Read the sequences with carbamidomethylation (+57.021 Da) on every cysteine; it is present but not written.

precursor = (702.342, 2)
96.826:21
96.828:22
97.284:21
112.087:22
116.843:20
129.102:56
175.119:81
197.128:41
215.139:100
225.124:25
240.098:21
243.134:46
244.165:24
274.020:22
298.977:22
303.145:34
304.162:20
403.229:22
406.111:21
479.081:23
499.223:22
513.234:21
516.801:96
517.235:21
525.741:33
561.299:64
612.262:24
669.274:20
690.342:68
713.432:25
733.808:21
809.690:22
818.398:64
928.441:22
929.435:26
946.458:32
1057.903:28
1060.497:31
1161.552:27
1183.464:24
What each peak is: 175.119: y1 | 304.162: y2 | 403.229: y3 | 561.299: y5 | 690.342: y6 | 818.398: y7 | 946.458: y8 | 1060.497: y9 | 1161.552: y10 | 243.134: b2 | 928.441: y8-H2O | 929.435: y8-NH3 | 225.124: b2-H2O | 215.139: a2 | 112.087: imm. R-NH3
Peptide candidates:
1. ELTNQQEASVER, almost certain, 99%
Mods: none | Elemental formula: C56H94N18O24 | Monoisotopic mass: 1402.6688 Da | Explained intensity: 48% | Bonds covered: 9 of 11 | Source protein: Dynactin subunit 1 (DCTN1, Q14203) | Measured neutral mass: 1402.669 Da | Stretches of unproven order: E1-L2, A8-S9

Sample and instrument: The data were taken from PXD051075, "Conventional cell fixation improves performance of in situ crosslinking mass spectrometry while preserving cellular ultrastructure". The study's record names Escherichia coli and Homo sapiens. The sample: strain: A549; material: cells; treatment: 4% formaldehyde fixation + 0.1% Triton X-100 permeabilization; dose: 1 mM labeling reagent; time: 30 min labeling; medium: Ham's F-12K with 10% FBS. The proteins underwent trypsin digestion. Instrument: Orbitrap Eclipse (fragmentation by HCD).